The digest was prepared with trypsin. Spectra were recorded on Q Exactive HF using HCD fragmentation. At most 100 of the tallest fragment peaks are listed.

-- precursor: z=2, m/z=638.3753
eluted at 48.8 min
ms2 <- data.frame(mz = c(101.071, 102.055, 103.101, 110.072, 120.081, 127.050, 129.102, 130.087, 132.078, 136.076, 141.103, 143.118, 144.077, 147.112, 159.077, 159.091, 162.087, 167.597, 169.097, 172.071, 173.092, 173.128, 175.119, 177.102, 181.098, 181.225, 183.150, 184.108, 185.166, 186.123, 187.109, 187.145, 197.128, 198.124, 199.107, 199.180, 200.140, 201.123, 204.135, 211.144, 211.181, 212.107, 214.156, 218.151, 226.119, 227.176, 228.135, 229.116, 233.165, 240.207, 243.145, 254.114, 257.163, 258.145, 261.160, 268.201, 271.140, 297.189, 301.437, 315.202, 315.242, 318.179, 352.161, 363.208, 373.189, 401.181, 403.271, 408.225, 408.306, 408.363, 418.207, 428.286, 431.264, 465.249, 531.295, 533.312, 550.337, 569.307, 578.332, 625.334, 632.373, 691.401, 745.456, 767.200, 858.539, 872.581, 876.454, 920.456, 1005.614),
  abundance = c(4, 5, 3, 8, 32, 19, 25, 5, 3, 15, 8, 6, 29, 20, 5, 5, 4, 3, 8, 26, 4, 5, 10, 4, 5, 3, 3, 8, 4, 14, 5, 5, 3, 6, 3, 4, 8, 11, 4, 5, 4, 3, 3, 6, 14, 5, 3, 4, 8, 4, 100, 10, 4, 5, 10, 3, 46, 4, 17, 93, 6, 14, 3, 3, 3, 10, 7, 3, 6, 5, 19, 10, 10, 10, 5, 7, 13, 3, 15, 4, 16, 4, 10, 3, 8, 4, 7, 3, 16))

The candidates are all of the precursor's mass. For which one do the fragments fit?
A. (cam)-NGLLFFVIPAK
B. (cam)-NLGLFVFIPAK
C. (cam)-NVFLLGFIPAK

The answer is C.

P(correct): 0.85
Peak labels:
120.081: F immonium
129.102: y1-H2O
130.087: y1-NH3
141.103: int. PA-CO
144.077: a1
147.112: y1
169.097: int. PA
172.071: b1
183.150: int. IP-CO
199.180: int. LL-CO
200.140: y2-H2O
201.123: y2-NH3
211.144: int. IP
218.151: y2
227.176: int. LL
233.165: int. FL-CO
243.145: a2
254.114: b2-NH3
261.160: int. FL
271.140: b2
297.189: y3-H2O
315.202: y3
318.179: int. LGF
401.181: b3-NH3
418.207: b3
428.286: y4
431.264: int. FLLG
531.295: b4
632.373: y6
745.456: y7
858.539: y8
1005.614: y9